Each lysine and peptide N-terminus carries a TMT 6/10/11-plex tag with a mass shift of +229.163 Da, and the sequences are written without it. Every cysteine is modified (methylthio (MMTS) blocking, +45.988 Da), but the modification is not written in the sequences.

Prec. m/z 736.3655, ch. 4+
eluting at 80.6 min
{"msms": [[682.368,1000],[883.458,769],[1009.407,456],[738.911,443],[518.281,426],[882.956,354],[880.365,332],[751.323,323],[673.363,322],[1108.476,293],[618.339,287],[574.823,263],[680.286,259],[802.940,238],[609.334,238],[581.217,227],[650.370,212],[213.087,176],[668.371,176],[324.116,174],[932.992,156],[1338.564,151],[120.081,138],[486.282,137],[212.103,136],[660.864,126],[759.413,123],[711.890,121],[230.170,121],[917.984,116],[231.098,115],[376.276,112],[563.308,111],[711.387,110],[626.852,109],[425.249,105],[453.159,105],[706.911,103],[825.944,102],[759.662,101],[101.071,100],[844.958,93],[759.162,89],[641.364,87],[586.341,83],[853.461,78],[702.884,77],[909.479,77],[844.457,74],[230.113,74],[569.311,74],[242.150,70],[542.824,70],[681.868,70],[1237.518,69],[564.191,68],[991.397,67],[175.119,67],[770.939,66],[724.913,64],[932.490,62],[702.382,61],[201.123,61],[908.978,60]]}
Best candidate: KM(ox)DADLSQLQTEVEEAVQECR
Posterior probability: 0.99
Formula: C115[13C]8H206N30[15N]2O44S3
Theoretical neutral mass: 2941.4237 Da
Backbone bonds with an ion: 17 of 20
Organism: Mus musculus
Observed mass: 2941.433 Da
Residues the ladder does not order: K1-D3, A4-D5
Marked peaks:
  101.071 immonium Q
  175.119 y1
  201.123 internal-LS
  212.103 internal-QT-H2O
  213.087 internal-TE-H2O
  230.113 internal-QT
  230.170 cleaved tag
  231.098 internal-TE
  242.150 internal-QL
  324.116 y2
  425.249 b3^2
  453.159 y3
  518.281 b5^2
  564.191 y4-NH3
  574.823 b6^2
  581.217 y4
  609.334 b7-H2O^2
  618.339 b7^2
  673.363 b8-H2O^2
  680.286 y5
  682.368 b8^2
  738.911 b9^2
  751.323 y6
  802.940 b10^2
  844.457 b11-H2O^2
  844.958 b11-NH3^2
  853.461 b11^2
  880.365 y7
  908.978 b12-H2O^2
  909.479 b12-NH3^2
  917.984 b12^2
  991.397 y8-H2O
  1009.407 y8
  1108.476 y9
  1237.518 y10
  1338.564 y11

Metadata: The biological material was derived from Mus musculus. The sample: strain: C57BL/6J; material: quadriceps muscle; extract: TiO2 phosphopeptide enrichment (acetyl-lysine flow-through); sex: male; mixed groups: young, aged, aged + Corylin, pooled reference. Cleavage enzyme: trypsin. Instrument = Orbitrap Fusion Lumos.